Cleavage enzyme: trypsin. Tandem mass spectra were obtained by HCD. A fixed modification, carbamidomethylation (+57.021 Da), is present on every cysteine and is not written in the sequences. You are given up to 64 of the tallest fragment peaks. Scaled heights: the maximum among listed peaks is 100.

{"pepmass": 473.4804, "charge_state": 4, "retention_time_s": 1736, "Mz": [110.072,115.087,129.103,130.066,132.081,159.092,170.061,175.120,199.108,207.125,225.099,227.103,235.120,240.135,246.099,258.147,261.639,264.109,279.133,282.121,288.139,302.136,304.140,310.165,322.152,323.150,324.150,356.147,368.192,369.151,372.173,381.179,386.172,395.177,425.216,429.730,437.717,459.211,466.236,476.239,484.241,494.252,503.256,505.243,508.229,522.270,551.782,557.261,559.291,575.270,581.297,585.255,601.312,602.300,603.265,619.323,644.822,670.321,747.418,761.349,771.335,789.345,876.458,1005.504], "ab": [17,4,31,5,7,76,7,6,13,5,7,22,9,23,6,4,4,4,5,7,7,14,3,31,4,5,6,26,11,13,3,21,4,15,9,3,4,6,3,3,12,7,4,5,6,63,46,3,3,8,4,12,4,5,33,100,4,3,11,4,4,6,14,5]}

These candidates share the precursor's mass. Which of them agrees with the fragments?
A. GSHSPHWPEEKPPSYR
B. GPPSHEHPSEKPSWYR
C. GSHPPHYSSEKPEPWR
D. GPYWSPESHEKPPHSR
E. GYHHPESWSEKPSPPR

The answer is A. b and y ions that find a matching peak: 20 for A, 1 for B, 2 for C, 3 for D and 3 for E.

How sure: very high
Interpreted peaks: immonium H (110.072); immonium W (159.092); y1 (175.120); internal PE-CO (199.108); internal PH-CO (207.125); internal SH (225.099); internal PE (227.103); internal PH (235.120); internal EK-H2O (240.135); internal EK (258.147); y4++ (261.639); b3-H2O (264.109); b3 (282.121); b6++ (302.136); internal HSP-H2O (304.140); y5++ (310.165); internal HSP (322.152); internal HW (324.150); internal PEE (356.147); y9+++ (368.192); b4 (369.151); b7-H2O++ (386.172); b7++ (395.177); y3 (425.216); y7-H2O++ (429.730); internal HSPH (459.211); internal PEEK (484.241); y8-H2O++ (494.252); y8++ (503.256); y4-NH3 (505.243); b9++ (508.229); y4 (522.270); y9++ (551.782); a6 (575.270); internal PEEKP (581.297); b6-H2O (585.255); y5-H2O (601.312); y5-NH3 (602.300); b6 (603.265); y5 (619.323); y10++ (644.822); y6 (747.418); a7 (761.349); b7-H2O (771.335); b7 (789.345); y7 (876.458); y8 (1005.504)